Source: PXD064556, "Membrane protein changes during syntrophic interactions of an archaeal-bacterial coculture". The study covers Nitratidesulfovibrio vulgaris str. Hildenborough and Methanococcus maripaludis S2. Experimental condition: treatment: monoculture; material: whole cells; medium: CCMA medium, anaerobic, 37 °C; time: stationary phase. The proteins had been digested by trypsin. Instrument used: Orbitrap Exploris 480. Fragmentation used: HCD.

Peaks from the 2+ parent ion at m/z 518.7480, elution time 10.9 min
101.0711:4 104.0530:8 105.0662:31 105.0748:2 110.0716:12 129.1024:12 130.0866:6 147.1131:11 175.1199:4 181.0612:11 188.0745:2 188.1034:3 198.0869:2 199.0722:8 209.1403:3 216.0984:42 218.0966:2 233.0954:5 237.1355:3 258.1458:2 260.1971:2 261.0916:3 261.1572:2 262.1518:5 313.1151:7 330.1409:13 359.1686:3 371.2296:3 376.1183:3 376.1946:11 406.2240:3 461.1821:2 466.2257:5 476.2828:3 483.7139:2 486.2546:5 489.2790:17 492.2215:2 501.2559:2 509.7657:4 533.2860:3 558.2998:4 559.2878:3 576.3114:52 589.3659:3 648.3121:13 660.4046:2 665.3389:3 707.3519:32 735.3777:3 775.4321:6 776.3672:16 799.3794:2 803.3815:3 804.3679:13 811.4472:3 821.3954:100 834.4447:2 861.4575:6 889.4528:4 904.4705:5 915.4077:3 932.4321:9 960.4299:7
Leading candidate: SQNMSLNSR 99%
Formula: C39H69N15O16S; Explained intensity: 61%; Protein's organism: Methanococcus maripaludis; Observed mass: 1035.481 Da
Peak annotations: 101.0711 -> imm. Q | 104.0530 -> imm. M | 175.1199 -> y1 | 188.1034 -> a2 | 198.0869 -> b2-H2O | 199.0722 -> b2-NH3 | 216.0984 -> b2 | 262.1518 -> y2 | 313.1151 -> b3-NH3 | 330.1409 -> b3 | 359.1686 -> y3-NH3 | 376.1946 -> y3 | 461.1821 -> b4 | 466.2257 -> y8-H2O^2 | 489.2790 -> y4 | 558.2998 -> y5-H2O | 559.2878 -> y5-NH3 | 576.3114 -> y5 | 707.3519 -> y6 | 803.3815 -> y7-H2O | 804.3679 -> y7-NH3 | 821.3954 -> y7 | 932.4321 -> y8-NH3